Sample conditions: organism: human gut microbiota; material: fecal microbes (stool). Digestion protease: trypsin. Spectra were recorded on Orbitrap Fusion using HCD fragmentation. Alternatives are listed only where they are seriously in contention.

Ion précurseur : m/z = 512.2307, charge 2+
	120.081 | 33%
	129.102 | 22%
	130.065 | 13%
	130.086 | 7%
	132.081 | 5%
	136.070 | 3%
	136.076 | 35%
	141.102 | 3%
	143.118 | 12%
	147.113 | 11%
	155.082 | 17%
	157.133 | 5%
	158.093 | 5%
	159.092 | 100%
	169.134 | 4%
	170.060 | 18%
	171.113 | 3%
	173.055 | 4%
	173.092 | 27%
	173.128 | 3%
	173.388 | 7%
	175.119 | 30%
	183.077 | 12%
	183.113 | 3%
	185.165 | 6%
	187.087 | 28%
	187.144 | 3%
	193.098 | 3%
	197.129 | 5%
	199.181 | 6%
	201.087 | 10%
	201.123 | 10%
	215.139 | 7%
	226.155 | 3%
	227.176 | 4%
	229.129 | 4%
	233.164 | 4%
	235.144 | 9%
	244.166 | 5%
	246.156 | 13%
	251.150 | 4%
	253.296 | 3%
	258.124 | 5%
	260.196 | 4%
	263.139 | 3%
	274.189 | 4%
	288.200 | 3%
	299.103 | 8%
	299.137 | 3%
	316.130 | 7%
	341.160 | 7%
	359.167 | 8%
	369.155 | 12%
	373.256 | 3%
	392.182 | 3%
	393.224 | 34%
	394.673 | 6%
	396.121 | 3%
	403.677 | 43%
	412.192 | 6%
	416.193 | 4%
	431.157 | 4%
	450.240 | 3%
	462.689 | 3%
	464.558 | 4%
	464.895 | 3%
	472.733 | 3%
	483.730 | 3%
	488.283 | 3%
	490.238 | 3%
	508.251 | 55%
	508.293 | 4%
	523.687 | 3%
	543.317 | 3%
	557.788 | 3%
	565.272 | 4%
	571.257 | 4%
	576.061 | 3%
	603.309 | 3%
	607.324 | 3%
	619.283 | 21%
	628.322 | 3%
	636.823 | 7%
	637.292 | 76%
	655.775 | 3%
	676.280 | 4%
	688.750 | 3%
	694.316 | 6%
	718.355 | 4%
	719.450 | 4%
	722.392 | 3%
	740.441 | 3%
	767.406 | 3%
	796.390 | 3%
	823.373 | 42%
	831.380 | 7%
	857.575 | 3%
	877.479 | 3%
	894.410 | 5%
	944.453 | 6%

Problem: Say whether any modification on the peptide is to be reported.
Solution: Modifications to report: none.

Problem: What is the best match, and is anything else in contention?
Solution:
1. EAWEDFAR 99%

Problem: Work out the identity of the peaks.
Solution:
immonium W	159.092
y(5)	637.292
y(4)	508.251
y(6)-NH3 2+	403.677
y(6)	823.373
y(3)	393.224
immonium F	120.081
y(1)	175.119
a(2)	173.092
y(5)-H2O	619.283
y(2)	246.156
b(3)-H2O	369.155
b(2)-H2O	183.077
b(2)	201.087
a(3)	359.167
internal WE	316.130
y(6) 2+	412.192
internal AW	258.124
y(1)-NH3	158.093
y(7)	894.410
y(2)-NH3	229.129
internal WED	431.157
y(4)-H2O	490.238

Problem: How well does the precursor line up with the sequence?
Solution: That is an error of +1.1 ppm, since the calculated m/z is 512.2302.

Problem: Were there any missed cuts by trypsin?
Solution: There are none.

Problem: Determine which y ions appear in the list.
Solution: y1, y2, y3, y4, y5, y6 and y7.

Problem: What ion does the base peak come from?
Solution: The ion observed at m/z 159.092 is immonium W. It represents the immonium ion of tryptophan.